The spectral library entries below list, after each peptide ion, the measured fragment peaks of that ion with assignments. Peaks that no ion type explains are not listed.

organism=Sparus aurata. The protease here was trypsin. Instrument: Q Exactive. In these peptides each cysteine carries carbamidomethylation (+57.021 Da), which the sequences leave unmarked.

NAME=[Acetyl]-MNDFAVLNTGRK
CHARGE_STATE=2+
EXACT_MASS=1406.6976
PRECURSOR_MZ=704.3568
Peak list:
104.053 / 27 Imm-M
120.080 / 100 Imm-F
129.102 / 90 y1-H2O
130.086 / 28 y1-NH3
146.063 / 20 a1
147.112 / 67 y1
174.058 / 28 b1
288.100 / 19 b2
377.143 / 13 NDF internal
403.126 / 66 b3
550.193 / 39 b4
575.323 / 35 y5
617.828 / 14 y11^2
621.230 / 27 b5
688.406 / 72 y6
787.474 / 65 y7
858.511 / 58 y8
1005.576 / 24 y9
1120.609 / 13 y10
Probability: 0.99